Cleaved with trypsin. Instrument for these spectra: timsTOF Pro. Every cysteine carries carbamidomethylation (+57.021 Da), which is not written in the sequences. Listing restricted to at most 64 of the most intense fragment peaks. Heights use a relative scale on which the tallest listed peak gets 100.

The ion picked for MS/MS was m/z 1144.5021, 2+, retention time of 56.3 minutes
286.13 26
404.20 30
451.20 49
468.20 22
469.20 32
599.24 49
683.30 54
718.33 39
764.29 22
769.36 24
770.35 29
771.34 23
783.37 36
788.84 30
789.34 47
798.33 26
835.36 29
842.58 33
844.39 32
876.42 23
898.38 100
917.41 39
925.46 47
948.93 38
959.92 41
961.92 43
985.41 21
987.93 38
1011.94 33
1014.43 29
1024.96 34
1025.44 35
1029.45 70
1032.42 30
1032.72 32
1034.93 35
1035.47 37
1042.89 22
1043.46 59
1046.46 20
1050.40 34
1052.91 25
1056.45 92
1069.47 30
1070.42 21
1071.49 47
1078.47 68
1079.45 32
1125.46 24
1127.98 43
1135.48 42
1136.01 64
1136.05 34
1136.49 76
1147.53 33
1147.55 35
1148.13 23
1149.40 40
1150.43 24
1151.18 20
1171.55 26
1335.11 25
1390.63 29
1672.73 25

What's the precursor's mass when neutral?
Neutral mass = 2 × (m/z − 1.00728) = 2286.990 Da.

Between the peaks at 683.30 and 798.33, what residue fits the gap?
The residue mass of aspartate (D) is 115.03, which matches the gap of 115.03.

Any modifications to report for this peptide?
Modifications to report: none.

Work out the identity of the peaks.
468.20 y4
599.24 y5 +M
769.36 y7 +GI
898.38 y8 +E
985.41 y9 +S
1171.55 y11 +SV
683.30 b6
798.33 b7 +D
1046.46 b9 +FT
1390.63 b13
788.84 b15²⁺ +EG
1078.47 b20²⁺
1043.46 y19-NH3²⁺
1672.73 b16-NH3
1069.47 b20-H2O²⁺
1135.48 parent-H2O²⁺
1136.01 parent-NH3²⁺
789.34 b15²⁺ isotope

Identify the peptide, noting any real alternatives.
GQERPDDFTASVSEGIMTYAN 99%

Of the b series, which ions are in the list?
b6, b7, b9, b13, b15 and b20.

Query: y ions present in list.
y4, y5, y7, y8, y9 and y11.

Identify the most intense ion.
The ion observed at m/z 898.38 is y8. It represents the last 8 residues (EGIMTYAN), charge 1+.